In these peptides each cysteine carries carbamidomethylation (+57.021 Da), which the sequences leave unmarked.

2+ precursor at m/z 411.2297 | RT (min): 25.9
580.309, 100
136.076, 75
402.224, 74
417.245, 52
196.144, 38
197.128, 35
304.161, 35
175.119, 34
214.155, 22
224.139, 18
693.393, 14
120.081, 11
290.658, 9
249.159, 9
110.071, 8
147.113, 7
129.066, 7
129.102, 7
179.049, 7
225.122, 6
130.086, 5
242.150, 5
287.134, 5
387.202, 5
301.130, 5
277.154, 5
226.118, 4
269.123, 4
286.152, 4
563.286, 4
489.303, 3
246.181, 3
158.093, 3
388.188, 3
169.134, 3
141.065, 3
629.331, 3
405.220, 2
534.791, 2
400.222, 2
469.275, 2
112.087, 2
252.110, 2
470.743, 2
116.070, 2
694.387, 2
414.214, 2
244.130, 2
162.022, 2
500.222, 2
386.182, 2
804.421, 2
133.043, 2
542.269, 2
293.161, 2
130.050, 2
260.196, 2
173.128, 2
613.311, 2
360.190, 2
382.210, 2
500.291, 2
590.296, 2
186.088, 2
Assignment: GALYLER
ID confidence: tentative
Close rivals: GALYELR (doubtful)
Neutral mass: 820.445 Da
Fragment ions (top candidate): 580.309 is y4 | 136.076 is immonium Y | 402.224 is p-H2O++ | 417.245 is y3 | 304.161 is y2 | 175.119 is y1 | 214.155 is a3 | 224.139 is b3-H2O | 693.393 is y5 | 290.658 is y4++ | 249.159 is internal LY-CO | 129.066 is b2 | 242.150 is b3 | 287.134 is y2-NH3 | 387.202 is b4-H2O | 277.154 is internal LY | 286.152 is y2-H2O | 563.286 is y4-NH3 | 158.093 is y1-NH3 | 629.331 is b6-H2O | 400.222 is y3-NH3 | 112.087 is immonium R-NH3 | 500.291 is b5-H2O

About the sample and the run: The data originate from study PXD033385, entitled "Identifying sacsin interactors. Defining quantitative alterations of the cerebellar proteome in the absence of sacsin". Species in the dataset: Homo sapiens and Mus musculus. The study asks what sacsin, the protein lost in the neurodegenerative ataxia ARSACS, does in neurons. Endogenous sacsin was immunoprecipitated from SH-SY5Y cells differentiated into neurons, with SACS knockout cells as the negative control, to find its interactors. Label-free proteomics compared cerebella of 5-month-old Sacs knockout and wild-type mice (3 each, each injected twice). Conditions of this sample: strain: C57BL/6; material: cerebellum; genotype: Sacs knockout; extract: whole tissue lysate (8 M urea); method: Orbitrap Exploris 480. The protein sample was treated with trypsin for digestion. Frag. method: HCD.